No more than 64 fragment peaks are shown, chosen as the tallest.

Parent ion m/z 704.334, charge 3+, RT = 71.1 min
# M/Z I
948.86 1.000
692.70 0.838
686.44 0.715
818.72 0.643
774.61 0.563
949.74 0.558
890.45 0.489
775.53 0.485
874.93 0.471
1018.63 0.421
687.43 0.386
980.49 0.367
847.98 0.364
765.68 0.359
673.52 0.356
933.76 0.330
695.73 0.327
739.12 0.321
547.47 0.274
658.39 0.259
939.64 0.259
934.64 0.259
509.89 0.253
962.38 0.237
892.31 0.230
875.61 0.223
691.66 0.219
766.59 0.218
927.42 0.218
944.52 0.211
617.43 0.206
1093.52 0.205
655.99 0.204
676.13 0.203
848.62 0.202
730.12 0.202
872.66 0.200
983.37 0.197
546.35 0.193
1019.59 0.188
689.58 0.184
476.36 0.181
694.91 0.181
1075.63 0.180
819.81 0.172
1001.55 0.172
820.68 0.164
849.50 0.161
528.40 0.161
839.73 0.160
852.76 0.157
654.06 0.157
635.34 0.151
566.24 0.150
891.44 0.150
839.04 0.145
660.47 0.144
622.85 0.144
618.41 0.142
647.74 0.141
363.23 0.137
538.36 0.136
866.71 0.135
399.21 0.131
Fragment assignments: 363.23 y3 +ESK, 476.36 y4 +I, 890.45 y8, 1018.63 y9 +Q, 509.89 y9 2+, 566.24 y10 2+ +I, 622.85 y11 2+ +L, 673.52 y12 2+ +T, 739.12 y13 2+ +M, 774.61 y14 2+ +A, 847.98 y15 2+ +F, 927.42 y17 2+ +GT, 635.34 b6, 980.49 b9 +MTL, 1093.52 b10 +I, 547.47 b10 2+, 818.72 b15 2+, 874.93 b16 2+ +I, 939.64 b17 2+ +E, 399.21 b4-H2O, 546.35 b5-H2O, 617.43 b6-H2O, 891.44 y8 isotope, 1019.59 y9 isotope
Leading candidate: EEGTFAMTLIQDGNQIESK [99%]
Elemental formula: C89H143N23O34S; Monoisotopic mass: 2109.9888 Da; Intensity explained: 39%; Backbone bonds with an ion: 12 of 18; Source protein: ABC-type glycerol-3-phosphate transport system, substrate-binding protein (SAMN02745229_03482, A0A1M6DAI9); Taxon: Butyrivibrio fibrisolvens; Neutral mass: 2109.980 Da; Order not fixed by the main ion series: G3-T4, D12-Q15, S18-K19

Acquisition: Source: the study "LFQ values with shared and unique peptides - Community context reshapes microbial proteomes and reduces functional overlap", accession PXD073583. Sample details: medium: YCFA medium. Proteolysis was carried out with trypsin. Precursors were fragmented using CID. Low-resolution MS/MS; allow 0.5 m/z on fragment masses.